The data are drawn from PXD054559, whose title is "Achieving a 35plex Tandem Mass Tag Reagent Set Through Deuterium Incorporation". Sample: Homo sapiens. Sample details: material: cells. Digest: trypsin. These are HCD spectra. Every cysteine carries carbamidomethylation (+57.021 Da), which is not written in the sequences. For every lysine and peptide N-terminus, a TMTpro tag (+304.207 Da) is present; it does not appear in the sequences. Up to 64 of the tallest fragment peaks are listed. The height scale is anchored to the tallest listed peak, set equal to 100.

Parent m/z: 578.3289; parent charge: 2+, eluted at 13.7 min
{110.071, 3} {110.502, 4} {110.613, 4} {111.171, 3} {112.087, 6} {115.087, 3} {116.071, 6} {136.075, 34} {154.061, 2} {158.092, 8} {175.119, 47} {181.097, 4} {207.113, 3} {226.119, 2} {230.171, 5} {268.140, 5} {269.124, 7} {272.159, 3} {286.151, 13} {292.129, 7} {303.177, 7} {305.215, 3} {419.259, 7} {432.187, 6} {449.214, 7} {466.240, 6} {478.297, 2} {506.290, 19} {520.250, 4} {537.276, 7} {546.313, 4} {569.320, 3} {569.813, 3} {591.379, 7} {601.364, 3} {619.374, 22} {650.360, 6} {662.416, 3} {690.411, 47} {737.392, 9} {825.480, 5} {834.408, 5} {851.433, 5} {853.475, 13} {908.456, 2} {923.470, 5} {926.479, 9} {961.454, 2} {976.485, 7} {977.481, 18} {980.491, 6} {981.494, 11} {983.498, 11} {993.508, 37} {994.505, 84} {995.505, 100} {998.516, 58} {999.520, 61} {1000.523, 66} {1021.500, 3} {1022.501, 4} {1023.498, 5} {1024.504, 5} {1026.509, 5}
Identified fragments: 112.087 = imm. R-NH3, 136.075 = imm. Y, 158.092 = y1-NH3, 175.119 = y1, 272.159 = internal-SLA, 286.151 = y2-NH3, 303.177 = y2, 305.215 = whole tag, 419.259 = b1, 449.214 = y3-NH3, 466.240 = y3, 478.297 = a2, 506.290 = b2, 520.250 = y4-NH3, 537.276 = y4, 569.320 = p-H2O^2+, 569.813 = p-NH3^2+, 591.379 = a3, 601.364 = b3-H2O, 619.374 = b3, 650.360 = y5, 662.416 = a4, 690.411 = b4, 737.392 = y6, 825.480 = a5, 853.475 = b5
Rank 1: NSLAYQR
P(correct): 0.90
Modified residues: only the fixed ones
Elemental formula: C44[13C]7H83N13[15N]2O15
Error: +5.5 ppm
Cleavages seen: 6 of 6
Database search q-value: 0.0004
Protein: Pre-mRNA-splicing factor CWC22 homolog (CWC22, Q9HCG8)
Taxon: Homo sapiens
Residues the ladder does not order: none